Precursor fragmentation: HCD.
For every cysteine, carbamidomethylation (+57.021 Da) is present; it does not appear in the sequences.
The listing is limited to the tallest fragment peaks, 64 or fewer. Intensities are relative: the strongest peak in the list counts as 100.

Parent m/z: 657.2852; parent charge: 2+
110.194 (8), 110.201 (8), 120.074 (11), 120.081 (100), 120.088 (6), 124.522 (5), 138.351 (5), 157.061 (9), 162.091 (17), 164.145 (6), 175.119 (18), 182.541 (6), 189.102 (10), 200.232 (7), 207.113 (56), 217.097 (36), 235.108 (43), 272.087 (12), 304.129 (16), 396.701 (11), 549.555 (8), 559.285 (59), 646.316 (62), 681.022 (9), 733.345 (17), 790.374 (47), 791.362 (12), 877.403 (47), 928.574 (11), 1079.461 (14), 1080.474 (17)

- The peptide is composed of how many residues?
  Peptide length = 13 residues.

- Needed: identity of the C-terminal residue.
  Arginine, written R.

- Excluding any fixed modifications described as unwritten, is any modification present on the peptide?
  None.

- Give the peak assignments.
  175.119 y1 +R, 559.285 y5, 646.316 y6 +S, 733.345 y7 +S, 790.374 y8 +G, 877.403 y9 +S, 1079.461 y11 +SD, 235.108 b2 +FS, 217.097 b2-H2O, 304.129 b3-H2O, 207.113 a2, 120.081 imm(F)

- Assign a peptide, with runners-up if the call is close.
  1) FSSDSGSSPASER - 0.99